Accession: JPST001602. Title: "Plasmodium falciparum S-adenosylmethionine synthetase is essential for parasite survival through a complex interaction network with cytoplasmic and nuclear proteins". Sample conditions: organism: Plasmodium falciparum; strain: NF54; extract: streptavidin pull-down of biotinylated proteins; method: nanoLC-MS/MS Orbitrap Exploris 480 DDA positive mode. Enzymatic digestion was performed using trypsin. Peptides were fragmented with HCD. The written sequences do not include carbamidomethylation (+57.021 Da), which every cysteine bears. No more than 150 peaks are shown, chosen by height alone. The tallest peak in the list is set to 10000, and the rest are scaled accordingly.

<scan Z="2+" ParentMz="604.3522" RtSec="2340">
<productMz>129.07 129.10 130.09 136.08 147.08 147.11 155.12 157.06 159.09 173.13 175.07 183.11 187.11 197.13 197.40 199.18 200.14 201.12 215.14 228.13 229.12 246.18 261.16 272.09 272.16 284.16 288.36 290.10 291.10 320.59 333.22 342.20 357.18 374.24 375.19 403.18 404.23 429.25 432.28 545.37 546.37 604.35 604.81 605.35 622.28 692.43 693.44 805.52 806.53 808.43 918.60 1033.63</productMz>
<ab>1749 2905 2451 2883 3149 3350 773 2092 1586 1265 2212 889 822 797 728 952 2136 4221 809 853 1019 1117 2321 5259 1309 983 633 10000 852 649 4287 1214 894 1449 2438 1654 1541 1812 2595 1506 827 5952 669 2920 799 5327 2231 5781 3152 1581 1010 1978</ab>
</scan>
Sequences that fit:
- SSDILFLVSVK [secure]
PTMs: none; Molecular formula: C56H94N12O17; Mass error: +3.2 ppm; Intensity explained: 69%; Backbone bonds with an ion: 9 of 10; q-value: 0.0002
Labelled peaks:
y(1)-H2O	129.10
y(1)-NH3	130.09
a(2)	147.08
y(1)	147.11
b(2)-H2O	157.06
b(2)	175.07
int VS	187.11
int DI-CO	201.12
int DI	229.12
y(2)	246.18
int LF	261.16
b(3)-H2O	272.09
b(3)	290.10
b(3) iso1	291.10
y(3)	333.22
int DIL	342.20
int ILF	374.24
a(4)	375.19
b(4)	403.18
y(4)	432.28
y(5)	545.37
y(5) iso1	546.37
y(6)	692.43
y(6) iso1	693.44
y(7)	805.52
y(7) iso1	806.53
y(8)	918.60
y(9)	1033.63